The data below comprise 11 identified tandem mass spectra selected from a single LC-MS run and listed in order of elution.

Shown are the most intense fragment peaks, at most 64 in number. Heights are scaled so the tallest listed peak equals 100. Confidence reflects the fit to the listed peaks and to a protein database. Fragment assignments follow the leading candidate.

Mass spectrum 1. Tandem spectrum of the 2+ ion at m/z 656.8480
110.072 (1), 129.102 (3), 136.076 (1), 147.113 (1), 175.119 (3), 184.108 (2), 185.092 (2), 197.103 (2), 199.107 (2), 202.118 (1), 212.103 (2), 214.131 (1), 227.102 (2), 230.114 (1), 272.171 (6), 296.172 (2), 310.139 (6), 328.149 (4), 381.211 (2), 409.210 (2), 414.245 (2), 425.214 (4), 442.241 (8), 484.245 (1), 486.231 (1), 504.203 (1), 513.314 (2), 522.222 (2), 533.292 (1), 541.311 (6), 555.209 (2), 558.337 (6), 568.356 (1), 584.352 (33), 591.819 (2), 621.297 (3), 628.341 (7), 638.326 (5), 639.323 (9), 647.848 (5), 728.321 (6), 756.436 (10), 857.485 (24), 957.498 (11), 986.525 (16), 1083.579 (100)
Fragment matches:
* 175.119 = y1
* 756.436 = y7
* 857.485 = y8
* 986.525 = y9
* 1083.579 = y10
* 230.114 = b2
* 533.292 = y10-H2O^2
* 212.103 = b2-H2O
* 310.139 = b3-NH3
* 202.118 = a2
* 199.107 = internal TP
* 227.102 = internal PE
* 328.149 = internal TPE
Sequence: QTPETVPGQVTR
Confidence: probable, 90%

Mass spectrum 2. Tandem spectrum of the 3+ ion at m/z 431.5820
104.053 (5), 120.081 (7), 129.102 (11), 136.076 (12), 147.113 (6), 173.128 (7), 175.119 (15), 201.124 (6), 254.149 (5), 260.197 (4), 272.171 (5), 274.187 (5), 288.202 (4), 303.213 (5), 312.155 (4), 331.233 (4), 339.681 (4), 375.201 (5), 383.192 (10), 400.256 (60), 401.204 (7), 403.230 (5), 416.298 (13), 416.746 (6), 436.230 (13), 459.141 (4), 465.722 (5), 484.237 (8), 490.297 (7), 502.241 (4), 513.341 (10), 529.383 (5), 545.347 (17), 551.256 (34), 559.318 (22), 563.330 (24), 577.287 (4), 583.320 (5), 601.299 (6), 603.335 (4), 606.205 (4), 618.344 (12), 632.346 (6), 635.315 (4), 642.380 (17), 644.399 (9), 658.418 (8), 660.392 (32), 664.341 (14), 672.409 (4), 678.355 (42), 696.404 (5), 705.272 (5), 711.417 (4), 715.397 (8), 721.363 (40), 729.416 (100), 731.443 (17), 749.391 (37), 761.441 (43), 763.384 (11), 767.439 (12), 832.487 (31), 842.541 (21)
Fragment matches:
* 175.119 = y1
* 303.213 = y2
* 416.298 = y3
* 529.383 = y4
* 658.418 = y5
* 842.541 = y7
* 490.297 = y8^2
* 635.315 = b6
Sequence: SPEHLAEILKR
Confidence: probable, 90%

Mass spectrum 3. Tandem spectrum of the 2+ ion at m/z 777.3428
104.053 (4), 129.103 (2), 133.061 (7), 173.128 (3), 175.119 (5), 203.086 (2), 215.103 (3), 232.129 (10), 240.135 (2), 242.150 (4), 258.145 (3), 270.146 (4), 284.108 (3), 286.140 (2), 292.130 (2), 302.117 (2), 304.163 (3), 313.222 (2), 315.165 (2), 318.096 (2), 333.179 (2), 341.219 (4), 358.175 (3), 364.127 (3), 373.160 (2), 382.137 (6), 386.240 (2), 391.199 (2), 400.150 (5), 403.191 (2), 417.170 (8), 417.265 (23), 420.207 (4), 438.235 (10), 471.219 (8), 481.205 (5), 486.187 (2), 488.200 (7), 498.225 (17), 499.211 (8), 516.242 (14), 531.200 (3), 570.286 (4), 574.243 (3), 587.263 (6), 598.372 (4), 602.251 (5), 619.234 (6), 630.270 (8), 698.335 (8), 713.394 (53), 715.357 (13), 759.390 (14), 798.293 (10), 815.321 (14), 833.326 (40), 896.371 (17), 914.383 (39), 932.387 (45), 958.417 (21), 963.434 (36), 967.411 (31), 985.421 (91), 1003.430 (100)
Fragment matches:
* 133.061 = y1
* 232.129 = y2
* 333.179 = y3
* 420.207 = y4
* 417.170 = b5
* 516.242 = b6
* 833.326 = b9
* 932.387 = b10
* 1003.430 = b11
* 215.103 = y2-NH3
* 315.165 = y3-H2O
* 400.150 = b5-NH3
* 498.225 = b6-H2O
* 499.211 = b6-NH3
* 815.321 = b9-H2O
* 914.383 = b10-H2O
* 985.421 = b11-H2O
* 203.086 = internal AM
* 286.140 = internal DVA
* 104.053 = imm. M
Sequence: GTGSNVDSDVAMSTVN
Confidence: secure, 99%

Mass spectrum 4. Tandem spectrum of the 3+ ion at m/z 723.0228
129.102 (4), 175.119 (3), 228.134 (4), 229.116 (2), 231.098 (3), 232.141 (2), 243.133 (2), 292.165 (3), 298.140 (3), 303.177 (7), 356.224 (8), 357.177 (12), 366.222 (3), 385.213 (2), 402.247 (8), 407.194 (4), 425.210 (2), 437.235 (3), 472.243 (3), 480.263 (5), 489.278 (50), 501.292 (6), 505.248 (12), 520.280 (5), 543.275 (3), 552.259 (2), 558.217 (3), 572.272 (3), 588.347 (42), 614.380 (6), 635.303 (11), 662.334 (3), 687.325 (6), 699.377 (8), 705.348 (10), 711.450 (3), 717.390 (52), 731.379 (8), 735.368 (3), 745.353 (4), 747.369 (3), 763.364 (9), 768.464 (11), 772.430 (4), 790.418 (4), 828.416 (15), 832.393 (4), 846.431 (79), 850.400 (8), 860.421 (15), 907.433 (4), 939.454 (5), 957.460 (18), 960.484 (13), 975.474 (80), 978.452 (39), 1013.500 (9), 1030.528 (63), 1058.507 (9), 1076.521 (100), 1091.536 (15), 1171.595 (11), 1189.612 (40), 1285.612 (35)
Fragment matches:
* 175.119 = y1
* 232.141 = y2
* 303.177 = y3
* 402.247 = y4
* 489.278 = y5
* 588.347 = y6
* 717.390 = y7
* 846.431 = y8
* 975.474 = y9
* 1076.521 = y10
* 1189.612 = y11
* 292.165 = b2
* 407.194 = b3
* 520.280 = b4
* 635.303 = b5
* 763.364 = b7
* 850.400 = b8
* 978.452 = b9
* 1091.536 = b10
* 699.377 = y7-H2O
* 828.416 = y8-H2O
* 957.460 = y9-H2O
* 1058.507 = y10-H2O
* 1171.595 = y11-H2O
* 745.353 = b7-H2O
* 832.393 = b8-H2O
* 735.368 = a7
* 228.134 = internal VAG
* 229.116 = internal DI
* 231.098 = internal TE
* 357.177 = internal IDAG
* 472.243 = internal KDID
Sequence: YKDIDAGSQLTEEEVSVAGR
Confidence: secure, 99%

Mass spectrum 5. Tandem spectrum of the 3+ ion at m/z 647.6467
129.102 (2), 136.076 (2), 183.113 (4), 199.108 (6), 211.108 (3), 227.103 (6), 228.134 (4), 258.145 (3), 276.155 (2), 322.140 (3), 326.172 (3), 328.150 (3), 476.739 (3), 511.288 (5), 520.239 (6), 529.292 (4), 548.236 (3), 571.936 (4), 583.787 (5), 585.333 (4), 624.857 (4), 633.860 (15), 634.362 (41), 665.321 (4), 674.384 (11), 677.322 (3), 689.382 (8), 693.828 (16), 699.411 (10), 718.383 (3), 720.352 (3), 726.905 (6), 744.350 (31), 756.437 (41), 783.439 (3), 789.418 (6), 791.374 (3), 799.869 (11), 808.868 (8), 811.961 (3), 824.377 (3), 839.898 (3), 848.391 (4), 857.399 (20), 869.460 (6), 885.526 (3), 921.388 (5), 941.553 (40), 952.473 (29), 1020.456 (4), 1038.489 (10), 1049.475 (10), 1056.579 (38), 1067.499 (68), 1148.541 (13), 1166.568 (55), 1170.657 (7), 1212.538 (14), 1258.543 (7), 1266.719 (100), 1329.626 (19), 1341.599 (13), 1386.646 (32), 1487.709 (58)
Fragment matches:
* 276.155 = y2
* 674.384 = y5
* 789.418 = y6
* 952.473 = y7
* 476.739 = y7^2
* 1067.499 = y8
* 1166.568 = y9
* 583.787 = y9^2
* 1329.626 = y10
* 665.321 = y10^2
* 1386.646 = y11
* 693.828 = y11^2
* 1487.709 = y12
* 744.350 = y12^2
* 808.868 = y13^2
* 857.399 = y14^2
* 571.936 = y14^3
* 228.134 = b2
* 129.102 = y1-H2O
* 258.145 = y2-H2O
* 1049.475 = y8-H2O
* 1148.541 = y9-H2O
* 799.869 = y13-H2O^2
* 848.391 = y14-H2O^2
* 211.108 = b2-NH3
* 824.377 = b14-H2O^2
* 199.108 = internal PE-CO
* 227.103 = internal PE
* 322.140 = internal TGY
* 328.150 = internal PET
* 548.236 = internal PETGY
* 136.076 = imm. Y
Sequence: LNPETGYVDYDRLEEK
Confidence: secure, 99%
Probable second peptide in the scan: VTDGLGQPIDGKGPLTNVR, 3+, precursor 646.35. Ions: y6 699.411, y7 756.437, y9 941.553, y10 1056.579, y12 1266.719

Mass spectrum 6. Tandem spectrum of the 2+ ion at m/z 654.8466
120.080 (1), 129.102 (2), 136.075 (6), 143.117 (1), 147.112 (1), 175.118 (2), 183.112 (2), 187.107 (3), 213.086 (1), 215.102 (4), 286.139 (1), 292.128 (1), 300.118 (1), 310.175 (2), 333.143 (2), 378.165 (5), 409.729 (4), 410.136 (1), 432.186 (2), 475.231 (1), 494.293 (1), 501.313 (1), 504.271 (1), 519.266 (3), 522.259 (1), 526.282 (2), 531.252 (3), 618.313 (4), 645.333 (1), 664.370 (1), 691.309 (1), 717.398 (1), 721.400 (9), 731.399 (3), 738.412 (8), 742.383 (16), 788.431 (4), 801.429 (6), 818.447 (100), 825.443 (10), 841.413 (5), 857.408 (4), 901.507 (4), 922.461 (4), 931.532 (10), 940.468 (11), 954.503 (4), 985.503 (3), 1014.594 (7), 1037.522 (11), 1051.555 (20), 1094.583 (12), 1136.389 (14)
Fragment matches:
* 175.118 = y1
* 501.313 = y4
* 664.370 = y5
* 721.400 = y6
* 818.447 = y7
* 409.729 = y7^2
* 931.532 = y8
* 215.102 = b2
* 378.165 = b3
* 801.429 = y7-NH3
* 187.107 = a2
* 432.186 = internal PGYN
* 531.252 = internal PGYNV
* 136.075 = imm. Y
Sequence: DVYLPGYNVIR
Confidence: probable, 90%

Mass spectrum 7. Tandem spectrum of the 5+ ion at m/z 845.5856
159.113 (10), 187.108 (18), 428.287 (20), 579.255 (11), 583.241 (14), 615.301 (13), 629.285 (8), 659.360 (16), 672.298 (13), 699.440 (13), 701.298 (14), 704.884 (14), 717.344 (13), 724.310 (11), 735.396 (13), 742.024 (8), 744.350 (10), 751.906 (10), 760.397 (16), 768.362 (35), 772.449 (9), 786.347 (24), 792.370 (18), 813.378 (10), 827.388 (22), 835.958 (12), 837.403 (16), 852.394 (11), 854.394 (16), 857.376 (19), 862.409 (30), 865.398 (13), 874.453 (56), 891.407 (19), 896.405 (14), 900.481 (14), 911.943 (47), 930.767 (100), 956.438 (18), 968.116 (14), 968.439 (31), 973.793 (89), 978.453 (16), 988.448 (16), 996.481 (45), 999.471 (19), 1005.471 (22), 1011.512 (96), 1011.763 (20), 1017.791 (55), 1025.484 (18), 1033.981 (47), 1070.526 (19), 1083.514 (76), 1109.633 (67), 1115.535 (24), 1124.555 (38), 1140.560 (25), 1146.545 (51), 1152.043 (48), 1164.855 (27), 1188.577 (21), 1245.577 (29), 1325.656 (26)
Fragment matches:
* 760.397 = y6
* 874.453 = y7
* 1011.512 = y8
* 1325.656 = y11
* 862.409 = y14^2
* 911.943 = y15^2
* 1033.981 = y17^2
* 1083.514 = y18^2
* 1152.043 = y19^2
* 768.362 = y19^3
* 930.767 = y24^3
* 973.793 = y25^3
* 187.108 = b2
* 1025.484 = y17-NH3^2
* 629.285 = b6-H2O
* 813.378 = b8-H2O
* 159.113 = a2
Sequence: SVMPMTSPSANAMETEADAHVEDVHNFNTVHNIEEELK
Confidence: probable, 90%

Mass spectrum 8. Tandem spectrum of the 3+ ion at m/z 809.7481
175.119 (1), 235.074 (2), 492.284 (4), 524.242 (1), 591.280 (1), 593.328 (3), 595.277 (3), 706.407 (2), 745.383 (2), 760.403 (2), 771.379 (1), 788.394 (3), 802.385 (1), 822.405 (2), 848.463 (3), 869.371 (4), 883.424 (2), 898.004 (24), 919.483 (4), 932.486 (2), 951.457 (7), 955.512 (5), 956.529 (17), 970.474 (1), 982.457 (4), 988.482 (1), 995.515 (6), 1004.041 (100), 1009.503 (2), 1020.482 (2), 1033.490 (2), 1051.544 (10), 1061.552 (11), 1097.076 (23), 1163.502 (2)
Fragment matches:
* 175.119 = y1
* 760.403 = y6
* 956.529 = y8
* 848.463 = y14^2
* 898.004 = y15^2
* 955.512 = y16^2
* 1004.041 = y17^2
* 1061.552 = y18^2
* 1097.076 = y19^2
* 235.074 = b2
* 995.515 = y17-NH3^2
Sequence: SM[Oxidation]ADPDVQNILRDPVMQNVLR
Confidence: probable, 90%

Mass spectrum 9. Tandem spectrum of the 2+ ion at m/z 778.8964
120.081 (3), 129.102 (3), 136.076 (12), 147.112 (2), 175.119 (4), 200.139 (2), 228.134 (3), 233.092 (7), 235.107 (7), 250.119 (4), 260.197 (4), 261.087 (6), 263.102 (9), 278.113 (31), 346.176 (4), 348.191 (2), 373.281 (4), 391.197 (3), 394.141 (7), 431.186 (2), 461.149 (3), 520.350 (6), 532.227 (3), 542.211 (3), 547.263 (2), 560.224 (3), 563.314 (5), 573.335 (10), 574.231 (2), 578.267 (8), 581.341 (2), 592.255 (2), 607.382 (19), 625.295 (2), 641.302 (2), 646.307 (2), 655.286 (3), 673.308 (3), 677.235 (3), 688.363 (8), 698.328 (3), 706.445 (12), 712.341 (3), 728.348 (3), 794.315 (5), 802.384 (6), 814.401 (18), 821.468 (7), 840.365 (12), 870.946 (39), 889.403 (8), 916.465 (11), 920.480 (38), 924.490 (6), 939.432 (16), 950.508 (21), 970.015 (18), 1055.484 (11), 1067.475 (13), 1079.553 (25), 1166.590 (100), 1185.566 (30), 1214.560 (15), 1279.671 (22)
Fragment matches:
* 147.112 = y1
* 260.197 = y2
* 373.281 = y3
* 520.350 = y4
* 607.382 = y5
* 706.445 = y6
* 821.468 = y7
* 950.508 = y8
* 1079.553 = y9
* 1166.590 = y10
* 1279.671 = y11
* 278.113 = b2
* 391.197 = b3
* 129.102 = y1-H2O
* 688.363 = y12-H2O^2
* 261.087 = b2-NH3
* 250.119 = a2
* 200.139 = internal NI-CO
* 228.134 = internal NI
* 235.107 = internal SF
* 348.191 = internal SFL
* 461.149 = internal SEED
* 120.081 = imm. F
* 136.076 = imm. Y
Sequence: YNISEEDVSFLLK
Confidence: secure, 99%

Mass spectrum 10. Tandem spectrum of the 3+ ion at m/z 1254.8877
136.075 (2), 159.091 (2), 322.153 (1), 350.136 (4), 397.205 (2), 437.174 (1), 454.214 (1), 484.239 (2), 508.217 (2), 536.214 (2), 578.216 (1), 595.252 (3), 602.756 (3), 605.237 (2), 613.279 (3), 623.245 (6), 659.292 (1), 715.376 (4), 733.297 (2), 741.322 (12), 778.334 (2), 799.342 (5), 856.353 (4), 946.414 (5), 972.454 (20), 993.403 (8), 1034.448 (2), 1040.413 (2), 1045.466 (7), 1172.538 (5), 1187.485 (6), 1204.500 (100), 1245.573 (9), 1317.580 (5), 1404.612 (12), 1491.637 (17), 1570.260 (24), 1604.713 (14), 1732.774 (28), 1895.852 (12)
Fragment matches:
* 454.214 = y3
* 741.322 = y6
* 856.353 = y7
* 993.403 = y8
* 1204.500 = y10
* 602.756 = y10^2
* 1317.580 = y11
* 659.292 = y11^2
* 1404.612 = y12
* 1491.637 = y13
* 1604.713 = y14
* 1732.774 = y16
* 1895.852 = y17
* 350.136 = b3
* 536.214 = b4
* 623.245 = b5
* 1187.485 = y10-NH3
* 605.237 = b5-H2O
* 508.217 = a4
* 595.252 = a5
* 397.205 = internal PGIE
* 484.239 = internal PGIES
* 613.279 = internal PGIESE
* 136.075 = imm. Y
* 159.091 = imm. W
Sequence: ADYWSPGIESEGEFVEAYGALSSIPNHDGTEC[Carbamidomethyl]FK
Confidence: probable, 90%

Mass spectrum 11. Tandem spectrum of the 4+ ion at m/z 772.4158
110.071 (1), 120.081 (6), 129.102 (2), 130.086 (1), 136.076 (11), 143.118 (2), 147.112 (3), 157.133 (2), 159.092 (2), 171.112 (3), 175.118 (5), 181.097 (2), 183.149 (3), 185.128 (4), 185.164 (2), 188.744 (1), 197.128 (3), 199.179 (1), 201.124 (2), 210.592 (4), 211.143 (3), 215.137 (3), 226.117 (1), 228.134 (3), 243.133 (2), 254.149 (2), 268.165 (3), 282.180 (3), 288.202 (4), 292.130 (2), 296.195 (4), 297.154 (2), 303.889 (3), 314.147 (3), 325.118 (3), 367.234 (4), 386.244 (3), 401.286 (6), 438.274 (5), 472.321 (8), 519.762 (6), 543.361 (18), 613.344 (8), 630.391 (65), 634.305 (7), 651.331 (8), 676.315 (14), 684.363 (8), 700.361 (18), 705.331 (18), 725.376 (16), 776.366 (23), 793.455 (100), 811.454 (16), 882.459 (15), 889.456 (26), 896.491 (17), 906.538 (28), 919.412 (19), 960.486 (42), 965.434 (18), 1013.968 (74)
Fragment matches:
* 175.118 = y1
* 288.202 = y2
* 401.286 = y3
* 472.321 = y4
* 543.361 = y5
* 630.391 = y6
* 793.455 = y7
* 906.538 = y8
* 185.128 = b2
* 367.234 = b4-H2O
* 157.133 = a2
* 296.195 = internal PVV
* 314.147 = internal NAQ
* 136.076 = imm. Y
Sequence: IALSLDSPVVISVNAQSGNADELYSAALLR
Confidence: probable, 90%

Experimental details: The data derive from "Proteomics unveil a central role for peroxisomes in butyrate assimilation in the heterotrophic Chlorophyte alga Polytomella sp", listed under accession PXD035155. Sample species: Polytomella sp. SAG 198.80. Sample details: strain: SAG 198.80; material: cells; medium: HBP medium with butyrate (1 gC/L); time: exponential growth phase. The enzyme used for digestion was trypsin. MS used: Q Exactive HF.